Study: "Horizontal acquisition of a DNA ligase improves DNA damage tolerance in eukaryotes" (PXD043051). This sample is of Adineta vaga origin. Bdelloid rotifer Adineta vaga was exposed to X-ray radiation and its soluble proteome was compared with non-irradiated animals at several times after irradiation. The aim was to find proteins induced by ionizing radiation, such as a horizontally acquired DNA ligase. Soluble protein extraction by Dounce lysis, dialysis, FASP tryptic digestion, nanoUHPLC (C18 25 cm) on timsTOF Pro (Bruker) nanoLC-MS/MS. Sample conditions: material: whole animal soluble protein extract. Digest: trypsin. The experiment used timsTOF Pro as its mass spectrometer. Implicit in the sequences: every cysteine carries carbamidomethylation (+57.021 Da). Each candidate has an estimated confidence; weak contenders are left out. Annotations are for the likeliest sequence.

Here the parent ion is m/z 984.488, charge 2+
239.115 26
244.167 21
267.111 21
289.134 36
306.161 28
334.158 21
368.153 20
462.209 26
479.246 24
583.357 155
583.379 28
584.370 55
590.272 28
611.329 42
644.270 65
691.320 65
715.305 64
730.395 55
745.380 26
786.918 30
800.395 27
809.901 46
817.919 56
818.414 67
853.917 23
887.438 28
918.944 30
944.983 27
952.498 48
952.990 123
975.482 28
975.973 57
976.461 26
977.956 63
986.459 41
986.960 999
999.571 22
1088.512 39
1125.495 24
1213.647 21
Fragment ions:
ion	m/z
y6	583.357
y15^2 isotope	818.414
b5	691.320
precursor-17^2	975.973
y15^2	817.919
y7	730.395
precursor-64^2	952.498
b4	590.272
precursor-18^2	975.482
a2	306.161
b3	462.209
y14-17^2	745.380
b9	1125.495
b15-18^2	853.917
y10	999.571
b2	334.158
y2	244.167
Best candidate: WFQQTYDGVIM(ox)PGGKPK (confident)
Modifications: oxidation on M11
Molecular formula: C91H134N22O25S
Theoretical neutral mass: 1966.9611 Da
Matched intensity: 28%
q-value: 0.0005
Measured neutral mass: 1966.961 Da